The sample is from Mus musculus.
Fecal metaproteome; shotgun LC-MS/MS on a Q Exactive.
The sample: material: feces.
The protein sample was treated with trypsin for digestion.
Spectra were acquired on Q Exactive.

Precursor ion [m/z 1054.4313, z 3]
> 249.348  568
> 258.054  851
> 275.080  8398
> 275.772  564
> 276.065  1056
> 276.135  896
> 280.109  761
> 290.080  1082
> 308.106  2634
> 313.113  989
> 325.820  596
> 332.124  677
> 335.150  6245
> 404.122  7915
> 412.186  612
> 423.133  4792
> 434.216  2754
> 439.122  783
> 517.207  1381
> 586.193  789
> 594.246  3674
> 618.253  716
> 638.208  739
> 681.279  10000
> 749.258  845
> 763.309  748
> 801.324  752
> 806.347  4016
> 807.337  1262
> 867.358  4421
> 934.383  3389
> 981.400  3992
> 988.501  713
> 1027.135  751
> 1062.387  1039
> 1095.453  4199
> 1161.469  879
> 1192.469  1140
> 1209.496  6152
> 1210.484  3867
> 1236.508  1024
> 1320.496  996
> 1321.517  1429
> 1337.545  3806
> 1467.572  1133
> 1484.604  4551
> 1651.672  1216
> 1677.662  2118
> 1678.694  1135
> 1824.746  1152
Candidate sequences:
#1 NC(+57.02)EITC(+57.02)RPEEEC(+57.02)VFQNNNWSC(+57.02)VC(+57.02)R (high, 99%)
Modifications: carbamidomethylation on C2, carbamidomethylation on C6, carbamidomethylation on C12, carbamidomethylation on C21 and carbamidomethylation on C23; Mass error: +1.4 ppm; Intensity explained: 68%; Bonds covered: 15 of 23; Protein: Pancreatic secretory granule membrane major glycoprotein GP2 (Gp2, Q9D733); Observed mass: 3160.272 Da; Order not shown by the fragments: N1-C2, C6-R7, P8-V13, C23-R24
Fragment ions:
m/z 681.279: y5
m/z 275.080: b2
m/z 404.122: b3
m/z 335.150: y2
m/z 1209.496: y9
m/z 1484.604: y11
m/z 867.358: y6
m/z 1095.453: y8
m/z 981.400: y7
m/z 1337.545: y10
m/z 594.246: y4
m/z 934.383: b7
m/z 434.216: y3
m/z 1677.662: b13
m/z 517.207: b4
m/z 1824.746: b14
m/z 1192.469: y9-NH3
m/z 290.080: int C(+57.02)E
m/z 276.135: int FQ
m/z 258.054: b2-NH3
m/z 618.253: b5